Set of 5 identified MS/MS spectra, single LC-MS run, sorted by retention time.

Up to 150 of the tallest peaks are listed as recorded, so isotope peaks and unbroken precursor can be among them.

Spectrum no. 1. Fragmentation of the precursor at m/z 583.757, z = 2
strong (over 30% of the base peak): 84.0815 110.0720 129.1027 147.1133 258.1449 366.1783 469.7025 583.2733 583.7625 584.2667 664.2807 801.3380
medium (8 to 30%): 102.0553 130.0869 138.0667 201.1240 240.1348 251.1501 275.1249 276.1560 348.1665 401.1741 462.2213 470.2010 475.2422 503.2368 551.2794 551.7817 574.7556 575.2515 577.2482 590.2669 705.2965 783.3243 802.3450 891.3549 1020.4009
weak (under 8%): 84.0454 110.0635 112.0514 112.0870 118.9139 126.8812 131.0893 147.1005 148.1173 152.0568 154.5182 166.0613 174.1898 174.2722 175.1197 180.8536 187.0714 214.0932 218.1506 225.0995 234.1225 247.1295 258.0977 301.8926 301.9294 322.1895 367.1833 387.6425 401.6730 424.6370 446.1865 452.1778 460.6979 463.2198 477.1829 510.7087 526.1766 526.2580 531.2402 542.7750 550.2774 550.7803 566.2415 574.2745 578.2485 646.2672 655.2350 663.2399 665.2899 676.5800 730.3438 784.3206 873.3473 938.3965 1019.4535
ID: DLHHSN(+0.98)GEEK
Estimated probability: 99%
Competing matches: n/a
Bond coverage: 7 of 9
Observed mass: 1165.499 Da
Assignments: imm H 110.0720 | precursor 2+ 583.7625 | b3 366.1783 | y8 2+ 469.7025 | y7 801.3380 | y1-H2O 129.1027 | y1 147.1133 | imm K-NH3 84.0815 | y6 664.2807 | precursor 2+ 13C 584.2667 | y2-H2O 258.1449 | y2 276.1560 | y1-NH3 130.0869 | y4 462.2213 | y8 2+ 13C 470.2010 | a2 201.1240 | b3-H2O 348.1665 | y7 2+ 401.1741 | precursor-H2O 2+ 574.7556 | internal HH 275.1249 | y7 13C 802.3450 | y5 577.2482 | b4 503.2368 | b8 891.3549 | y7-H2O 783.3243 | a4 475.2422 | internal LH 251.1501 | b9 1020.4009 | b6 705.2965 | b5 590.2669 | imm E 102.0553 | y8 938.3965 | y6-H2O 646.2672 | y8-H2O 2+ 460.6979 | b3 13C 367.1833 | b9 2+ 510.7087 | internal HHSN(+0.98) 477.1829 | y6 13C 665.2899 | b8 2+ 446.1865 | internal GE 187.0714 | y1 13C 148.1173 | y7-H2O 13C 784.3206 | y7 2+ 13C 401.6730 | y5 13C 578.2485 | y1-NH3 13C 131.0893 | b8-H2O 873.3473 | internal HS 225.0995 | internal HH-CO 247.1295 | imm E-H2O 84.0454

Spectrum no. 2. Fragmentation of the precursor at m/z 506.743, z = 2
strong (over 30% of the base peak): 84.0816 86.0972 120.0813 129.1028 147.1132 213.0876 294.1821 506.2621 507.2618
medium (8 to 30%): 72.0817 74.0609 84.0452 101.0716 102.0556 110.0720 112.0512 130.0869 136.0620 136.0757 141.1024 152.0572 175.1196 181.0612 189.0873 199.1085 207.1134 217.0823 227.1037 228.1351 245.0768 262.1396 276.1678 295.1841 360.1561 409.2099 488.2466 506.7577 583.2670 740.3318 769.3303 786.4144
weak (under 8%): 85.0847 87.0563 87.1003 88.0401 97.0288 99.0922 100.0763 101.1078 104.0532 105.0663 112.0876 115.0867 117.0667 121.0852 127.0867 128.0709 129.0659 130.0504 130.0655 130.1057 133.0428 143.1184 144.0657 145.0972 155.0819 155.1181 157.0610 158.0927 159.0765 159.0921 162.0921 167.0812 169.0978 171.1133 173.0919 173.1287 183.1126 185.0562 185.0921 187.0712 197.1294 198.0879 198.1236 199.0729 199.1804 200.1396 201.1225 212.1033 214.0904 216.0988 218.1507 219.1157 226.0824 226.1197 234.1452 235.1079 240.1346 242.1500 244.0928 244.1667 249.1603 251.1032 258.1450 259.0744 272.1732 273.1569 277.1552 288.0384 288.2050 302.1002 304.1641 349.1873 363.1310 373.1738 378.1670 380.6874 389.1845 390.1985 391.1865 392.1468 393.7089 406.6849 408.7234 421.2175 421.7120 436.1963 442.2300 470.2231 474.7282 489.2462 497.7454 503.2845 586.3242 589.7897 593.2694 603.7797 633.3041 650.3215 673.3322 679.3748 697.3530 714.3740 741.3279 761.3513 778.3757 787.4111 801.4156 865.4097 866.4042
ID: FSQM(+15.99)LQDK
Estimated probability: 98%
Competing matches: n/a
Bond coverage: 7 of 7
Observed mass: 1011.471 Da
Assignments: imm F 120.0813 | y1-H2O 129.1028 | imm L/I 86.0972 | imm K-NH3 84.0816 | y1 147.1132 | y1-NH3 130.0869 | imm Q-NH3 84.0452 | a2 207.1134 | imm Q 101.0716 | y2 262.1396 | b2 235.1079 | y4 503.2845 | y5 650.3215 | y6-H2O 2+ 380.6874 | y3-NH3 373.1738 | y7 865.4097 | imm D 88.0401 | y3 390.1985 | y7-CH4SO 801.4156 | imm F 13C 121.0852 | y5-CH4SO 586.3242 | imm M 104.0532 | imm K 101.1078 | y6 778.3757 | y6-CH4SO 714.3740 | internal QM(+15.99)L 389.1845 | y6-NH3 761.3513 | imm K-NH3 13C 85.0847 | imm L/I 13C 87.1003 | internal SQM(+15.99) 363.1310

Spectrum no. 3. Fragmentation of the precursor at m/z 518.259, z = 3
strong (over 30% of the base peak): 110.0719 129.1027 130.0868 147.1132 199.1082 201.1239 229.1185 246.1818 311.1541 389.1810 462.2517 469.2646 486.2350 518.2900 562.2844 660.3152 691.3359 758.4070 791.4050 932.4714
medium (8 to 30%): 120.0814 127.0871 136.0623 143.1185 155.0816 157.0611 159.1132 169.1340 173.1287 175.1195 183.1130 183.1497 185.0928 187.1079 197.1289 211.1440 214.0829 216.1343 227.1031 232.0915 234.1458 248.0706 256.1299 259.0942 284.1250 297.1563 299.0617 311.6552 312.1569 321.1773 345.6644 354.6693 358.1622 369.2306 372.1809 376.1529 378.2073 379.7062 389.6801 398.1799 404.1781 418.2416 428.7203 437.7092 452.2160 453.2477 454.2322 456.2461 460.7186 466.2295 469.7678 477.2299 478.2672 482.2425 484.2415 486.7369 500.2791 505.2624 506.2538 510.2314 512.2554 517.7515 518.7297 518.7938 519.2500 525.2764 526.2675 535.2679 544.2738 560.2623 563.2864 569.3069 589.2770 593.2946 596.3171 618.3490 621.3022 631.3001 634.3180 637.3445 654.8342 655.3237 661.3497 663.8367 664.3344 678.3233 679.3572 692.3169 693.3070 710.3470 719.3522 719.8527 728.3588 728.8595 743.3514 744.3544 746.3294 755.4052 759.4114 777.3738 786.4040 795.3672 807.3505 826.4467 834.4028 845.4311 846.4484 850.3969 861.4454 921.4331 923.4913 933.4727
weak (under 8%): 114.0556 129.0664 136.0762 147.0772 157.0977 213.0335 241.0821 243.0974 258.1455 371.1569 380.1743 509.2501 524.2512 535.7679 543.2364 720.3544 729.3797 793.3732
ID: PEGSLHSSPVGPSSSK
Estimated probability: 99%
Competing matches: n/a
Bond coverage: 14 of 15
Observed mass: 1551.755 Da
Assignments: imm H 110.0719 | internal SL 201.1239 | y6 562.2844 | y1-H2O 129.1027 | y1 147.1132 | y8 758.4070 | a2 199.1082 | b6 2+ 311.1541 | y1-NH3 130.0868 | b8-H2O 2+ 389.1810 | y10 932.4714 | b14 2+ 660.3152 | y2 234.1458 | y9 845.4311 | b7-H2O 2+ 345.6644 | b7 2+ 354.6693 | b2 227.1031 | y5 505.2624 | y8 13C 759.4114 | y7 661.3497 | y8 2+ 379.7062 | internal PV-CO 169.1340 | y15-H2O 2+ 719.3522 | y15 2+ 728.3588 | y6 13C 563.2864 | y14-NH3 2+ 655.3237 | b5 484.2415 | b5-H2O 466.2295 | internal SL-CO 173.1287 | y10 13C 933.4727 | b3 284.1250 | y11 2+ 535.2679 | y14 2+ 663.8367 | internal PV 197.1289 | b8-H2O 2+ 13C 389.6801 | y15-H2O 2+ 13C 719.8527 | a5 456.2461 | y14-H2O 2+ 654.8342 | b6 2+ 13C 311.6552 | y3 321.1773 | y11-H2O 2+ 526.2675 | y2-H2O 216.1343 | internal GP 155.0816 | precursor-H2O 3+ 512.2554 | internal SL-H2O 183.1130 | y15 2+ 13C 728.8595 | y14 2+ 13C 664.3344 | b6 621.3022 | y6-H2O 544.2738 | b8 795.3672 | a3 256.1299 | b9-H2O 2+ 437.7092 | internal GP-CO 127.0871 | internal SP 185.0928 | b6 2+ 13C2 312.1569 | y15-H2O 2+ 13C2 720.3544 | y11 2+ 13C 535.7679 | b4 371.1569 | internal VG 157.0977 | internal GSL 258.1455

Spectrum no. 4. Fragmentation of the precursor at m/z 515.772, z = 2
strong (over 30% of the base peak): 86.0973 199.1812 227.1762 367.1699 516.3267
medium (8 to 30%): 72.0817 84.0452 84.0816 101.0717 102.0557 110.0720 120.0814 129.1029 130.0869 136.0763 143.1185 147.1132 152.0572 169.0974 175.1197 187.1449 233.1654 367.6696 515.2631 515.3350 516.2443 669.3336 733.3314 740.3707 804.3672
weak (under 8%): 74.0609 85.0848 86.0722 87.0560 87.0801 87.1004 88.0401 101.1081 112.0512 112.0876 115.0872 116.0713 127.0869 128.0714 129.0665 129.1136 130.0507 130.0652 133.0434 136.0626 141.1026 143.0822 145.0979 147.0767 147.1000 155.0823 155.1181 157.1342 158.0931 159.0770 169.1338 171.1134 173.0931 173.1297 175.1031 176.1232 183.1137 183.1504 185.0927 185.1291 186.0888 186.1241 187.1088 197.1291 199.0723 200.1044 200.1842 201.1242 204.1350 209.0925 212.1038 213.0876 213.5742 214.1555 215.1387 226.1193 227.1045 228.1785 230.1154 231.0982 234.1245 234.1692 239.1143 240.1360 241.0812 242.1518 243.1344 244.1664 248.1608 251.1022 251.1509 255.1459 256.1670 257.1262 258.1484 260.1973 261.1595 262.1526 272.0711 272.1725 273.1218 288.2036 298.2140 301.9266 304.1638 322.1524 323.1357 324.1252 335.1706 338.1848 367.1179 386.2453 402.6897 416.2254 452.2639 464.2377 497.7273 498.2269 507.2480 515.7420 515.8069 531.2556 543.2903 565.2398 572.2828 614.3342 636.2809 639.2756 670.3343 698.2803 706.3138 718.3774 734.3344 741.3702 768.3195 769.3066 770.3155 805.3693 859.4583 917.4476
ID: IIAPANM(+15.99)ER
Estimated probability: 99%
Competing matches: n/a
Bond coverage: 7 of 8
Observed mass: 1029.529 Da
Assignments: imm L/I 86.0973 | a2 199.1812 | y6 2+ 367.1699 | b2 227.1762 | y1 175.1197 | y7-CH4SO 740.3707 | y6 733.3314 | y6-CH4SO 669.3336 | imm E 102.0557 | y7 804.3672 | imm E-H2O 84.0452 | y6 2+ 13C 367.6696 | y5 636.2809 | y7 13C 805.3693 | y7 2+ 402.6897 | imm N 87.0560 | y6-CH4SO 2+ 335.1706 | imm R-NH3 112.0876 | imm L/I 13C 87.1004 | y4 565.2398 | y1-NH3 158.0931 | b3 298.2140 | y6-CH4SO 13C 670.3343 | y6 13C 734.3344 | y2 304.1638 | y7-CH4SO 13C 741.3702 | a2 13C 200.1842 | b2 13C 228.1785 | y5-CH4SO 572.2828 | internal APA 240.1360 | imm R 129.1136 | y8 917.4476 | y1 13C 176.1232

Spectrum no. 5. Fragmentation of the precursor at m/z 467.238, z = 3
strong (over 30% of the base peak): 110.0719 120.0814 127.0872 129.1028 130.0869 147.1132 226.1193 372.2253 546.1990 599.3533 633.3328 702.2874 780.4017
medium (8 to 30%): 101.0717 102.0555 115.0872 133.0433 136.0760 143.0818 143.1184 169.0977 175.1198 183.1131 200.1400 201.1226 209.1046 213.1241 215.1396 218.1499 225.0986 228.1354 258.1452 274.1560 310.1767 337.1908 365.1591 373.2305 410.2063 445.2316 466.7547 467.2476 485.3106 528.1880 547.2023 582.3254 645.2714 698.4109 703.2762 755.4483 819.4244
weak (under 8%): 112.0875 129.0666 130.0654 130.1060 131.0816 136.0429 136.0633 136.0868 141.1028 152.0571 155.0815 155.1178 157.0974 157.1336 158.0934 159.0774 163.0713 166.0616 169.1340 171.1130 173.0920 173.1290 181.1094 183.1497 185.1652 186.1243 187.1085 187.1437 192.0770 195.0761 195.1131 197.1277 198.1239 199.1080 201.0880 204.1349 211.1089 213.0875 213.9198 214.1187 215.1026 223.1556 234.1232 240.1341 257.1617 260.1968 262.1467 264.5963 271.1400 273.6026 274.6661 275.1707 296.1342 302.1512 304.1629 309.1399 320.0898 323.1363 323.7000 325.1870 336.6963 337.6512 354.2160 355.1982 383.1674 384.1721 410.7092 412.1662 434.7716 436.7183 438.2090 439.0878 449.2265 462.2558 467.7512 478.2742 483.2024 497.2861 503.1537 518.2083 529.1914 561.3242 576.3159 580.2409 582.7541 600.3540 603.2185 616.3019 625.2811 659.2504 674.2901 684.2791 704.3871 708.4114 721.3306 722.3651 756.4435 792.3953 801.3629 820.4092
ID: AHSSM(+31.99)VGVNLPQK
Estimated probability: 90%
Competing matches: n/a
Bond coverage: 11 of 12
Observed mass: 1398.692 Da
Assignments: y3 372.2253 | y1-H2O 129.1028 | b5 546.1990 | b7 702.2874 | imm H 110.0719 | y1 147.1132 | y5 599.3533 | y1-NH3 130.0869 | b2 209.1046 | b5-H2O 528.1880 | y7 755.4483 | y3 13C 373.2305 | y4 485.3106 | b5 13C 547.2023 | imm Q 101.0717 | y2-NH3 258.1452 | y6 698.4109 | y5-NH3 582.3254 | b4-H2O 365.1591 | b6 645.2714 | b3 296.1342 | y2 275.1707 | b4 383.1674 | b7-H2O 684.2791 | a7 674.2901 | y1-H2O 13C 130.1060 | b8 801.3629 | internal GVN 271.1400 | y5 13C 600.3540 | a5 518.2083 | b5-H2O 2+ 264.5963 | y3-H2O 354.2160 | internal NLP 325.1870 | y2-H2O 257.1617 | b5 2+ 273.6026 | y3-NH3 355.1982 | b5-H2O 13C 529.1914 | b4 13C 384.1721 | b6 2+ 323.1363 | a2 181.1094

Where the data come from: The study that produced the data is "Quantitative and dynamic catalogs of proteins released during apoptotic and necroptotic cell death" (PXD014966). Source species: Homo sapiens. Recorded for this sample: time: 1 h; method: label-free. Enzymatic digestion was performed using trypsin. Peptide fragmentation: HCD.